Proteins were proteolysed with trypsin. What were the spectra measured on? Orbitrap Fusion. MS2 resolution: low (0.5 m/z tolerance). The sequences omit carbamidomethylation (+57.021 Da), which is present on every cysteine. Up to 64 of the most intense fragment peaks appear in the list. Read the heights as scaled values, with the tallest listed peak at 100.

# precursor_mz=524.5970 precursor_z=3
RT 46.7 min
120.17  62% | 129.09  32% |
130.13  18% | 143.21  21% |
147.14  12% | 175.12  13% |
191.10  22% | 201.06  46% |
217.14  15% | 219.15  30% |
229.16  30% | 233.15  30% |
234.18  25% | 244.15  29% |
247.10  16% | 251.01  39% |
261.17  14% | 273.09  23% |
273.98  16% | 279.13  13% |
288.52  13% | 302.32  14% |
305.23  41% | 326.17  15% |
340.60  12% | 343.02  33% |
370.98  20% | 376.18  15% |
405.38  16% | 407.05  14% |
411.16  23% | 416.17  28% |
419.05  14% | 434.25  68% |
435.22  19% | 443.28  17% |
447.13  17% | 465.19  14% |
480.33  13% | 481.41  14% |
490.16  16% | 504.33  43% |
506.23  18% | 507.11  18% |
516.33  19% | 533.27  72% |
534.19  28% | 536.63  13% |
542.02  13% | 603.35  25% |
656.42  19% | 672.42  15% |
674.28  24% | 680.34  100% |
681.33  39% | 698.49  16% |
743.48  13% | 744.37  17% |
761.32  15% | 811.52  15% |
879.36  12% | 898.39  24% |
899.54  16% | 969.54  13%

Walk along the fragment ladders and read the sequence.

In neutral form, the 3+ precursor at m/z 524.5970 has a mass of 1570.769 Da.

y ladder, starting at 19.018 for water plus a proton, read from the C-terminus:
y1 147.14: +128.12 = K/Q
y2 234.18: +87.04 = S
y3 305.23: +71.05 = A
y4 434.25: +129.02 = E
y5 533.27: +99.02 = V
y6 680.34: +147.07 = F
y7 811.52: +131.18 = M
y8 898.39: +86.87 = S
y9 969.54: +71.15 = A
From the last y ion up to MH+: 602.24 = an open gap

b ions, from the N-terminus, starting at a proton (1.007):
b2 261.17: +260.16 = perhaps E + M, or F + L/I, or L/I + M(+15.99), or P + Y (order unknown)
b4 504.33: +243.16 = perhaps D + K/Q, or E + N, or G + W, or R + S (order unknown)
b5 603.35: +99.02 = V
b6 674.28: +70.93 = A
b7 761.32: +87.04 = S

These singly charged ions give only part of the sequence: <260.16><243.16>VASMFVEAS(K/Q).

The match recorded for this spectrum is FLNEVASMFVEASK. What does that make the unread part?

- FL: calculated 260.152, observed 260.16
- NE: calculated 243.086, observed 243.16
The peptide's calculated mass is 1570.770 Da.

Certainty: confident, 99%
What each peak is: imm F at 120.17; y1-H2O at 129.09; y1 at 147.14; y2-NH3 at 217.14; a2 at 233.15; y2 at 234.18; b2 at 261.17; y3 at 305.23; y4 at 434.25; y4 isotope at 435.22; b4 at 504.33; y5-NH3 at 516.33; y5 at 533.27; y5 isotope at 534.19; b5 at 603.35; y12++ or b6-H2O at 656.42; b6 at 674.28; y6 at 680.34; y6 isotope at 681.33; b7 at 761.32; y7 at 811.52; y8 at 898.39; y8 isotope at 899.54; y9 at 969.54